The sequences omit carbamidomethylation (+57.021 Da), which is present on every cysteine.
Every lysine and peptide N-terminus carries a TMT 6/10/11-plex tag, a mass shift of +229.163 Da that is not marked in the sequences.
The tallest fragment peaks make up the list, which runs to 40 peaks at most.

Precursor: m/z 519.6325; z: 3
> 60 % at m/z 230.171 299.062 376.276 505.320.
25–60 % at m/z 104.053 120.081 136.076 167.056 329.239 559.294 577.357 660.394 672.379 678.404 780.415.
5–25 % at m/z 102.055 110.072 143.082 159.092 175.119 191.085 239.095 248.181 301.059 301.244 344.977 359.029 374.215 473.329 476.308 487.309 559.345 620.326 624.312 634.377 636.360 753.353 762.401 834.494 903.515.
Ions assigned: 376.276 (y(1) +K), 505.320 (y(2) +E), 636.360 (y(3) +M), 780.415 (y(5) +GS), 329.239 (b(1) +V), 476.308 (b(2) +F), 577.357 (b(3) +T), 678.404 (b(4) +T), 834.494 (b(6) +VG), 487.309 (y(2)-H2O), 762.401 (y(5)-H2O), 559.345 (b(3)-H2O), 660.394 (b(4)-H2O), 903.515 (b(7)-H2O), 301.244 (a(1)), 102.055 (immonium E), 104.053 (immonium M), 120.081 (immonium F), 230.171 (cleaved tag)
Best candidate: VFTTVGSMEK
Probability: 0.99
Modified residues: only the fixed ones
Molecular formula: C64[13C]8H119N13[15N]2O20S
Precursor error: +4.6 ppm
Share of listed intensity explained: 58%
Cleavages seen: 9 of 9
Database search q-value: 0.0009
Residues the ladder does not order: none

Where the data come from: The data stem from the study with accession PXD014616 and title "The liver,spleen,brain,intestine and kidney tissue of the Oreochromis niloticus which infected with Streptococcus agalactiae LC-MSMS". The sample derives from Oreochromis niloticus niloticus. Recorded for this sample: fraction: 5. Proteins were subjected to digestion with trypsin. MS instrument: Q Exactive | fragmentation: HCD.